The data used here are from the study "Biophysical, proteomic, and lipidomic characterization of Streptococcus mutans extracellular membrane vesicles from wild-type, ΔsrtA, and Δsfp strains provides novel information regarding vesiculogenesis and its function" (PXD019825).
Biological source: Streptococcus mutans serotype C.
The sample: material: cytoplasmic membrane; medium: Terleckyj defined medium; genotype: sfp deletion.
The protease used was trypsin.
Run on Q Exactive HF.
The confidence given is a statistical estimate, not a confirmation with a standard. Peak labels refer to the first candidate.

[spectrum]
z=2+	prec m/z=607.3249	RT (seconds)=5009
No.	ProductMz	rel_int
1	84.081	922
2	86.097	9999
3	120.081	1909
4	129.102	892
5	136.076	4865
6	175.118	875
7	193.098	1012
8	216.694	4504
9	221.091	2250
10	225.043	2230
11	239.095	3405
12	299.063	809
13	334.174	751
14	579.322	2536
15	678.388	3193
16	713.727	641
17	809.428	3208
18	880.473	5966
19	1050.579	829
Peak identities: 175.118 -> y(1); 579.322 -> y(5); 678.388 -> y(6); 809.428 -> y(7); 880.473 -> y(8); 1050.579 -> y(10); 221.091 -> b(2); 334.174 -> b(3); 193.098 -> a(2); 86.097 -> imm(L/I); 120.081 -> imm(F); 136.076 -> imm(Y)
Proposed sequence: YGIAMVFTGVR (0.99)
Precursor mass error: +2.2 ppm
Bonds covered: 7 of 10
Precursor neutral mass: 1212.635 Da
Order not shown by the fragments: F7-V10